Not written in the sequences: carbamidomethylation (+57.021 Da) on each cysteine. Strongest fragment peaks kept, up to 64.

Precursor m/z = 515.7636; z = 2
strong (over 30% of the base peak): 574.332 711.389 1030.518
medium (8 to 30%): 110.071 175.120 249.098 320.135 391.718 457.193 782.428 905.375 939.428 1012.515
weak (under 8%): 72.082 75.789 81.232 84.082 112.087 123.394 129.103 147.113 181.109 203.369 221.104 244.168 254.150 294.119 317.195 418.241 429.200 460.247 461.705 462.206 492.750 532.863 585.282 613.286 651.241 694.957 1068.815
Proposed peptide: [Gln->pyro-Glu]-QHAHGVTAAR
Confidence: 0.99
Mods: cyclisation to pyroglutamate on the N-terminus
Error: +2.2 ppm
Cleavages seen: 7 of 9
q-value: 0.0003
Peak assignments:
72.08: imm V
110.07: imm H
112.09: imm R-NH3
175.12: y1
221.10: a2
249.10: b2
317.20: y3
320.14: b3
391.72: y8++
418.24: y4
429.20: a4
457.19: b4
460.25: y9++
574.33: y6
613.29: b6
711.39: y7
782.43: y8
1030.52: prec

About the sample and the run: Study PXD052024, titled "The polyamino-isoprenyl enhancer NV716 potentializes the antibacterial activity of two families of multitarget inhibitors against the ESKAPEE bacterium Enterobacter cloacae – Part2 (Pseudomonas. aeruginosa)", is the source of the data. The sample was taken from Pseudomonas aeruginosa BWHPSA046. Recorded for this sample: strain: PAO1; material: total cell lysate; extract: streptavidin enrichment of desthiobiotin-clicked proteins. For digestion, trypsin was used. Acquired on Q Exactive Plus. These are deconvoluted peaks, so an ion of higher charge, the precursor included, can appear at its 1+ m/z.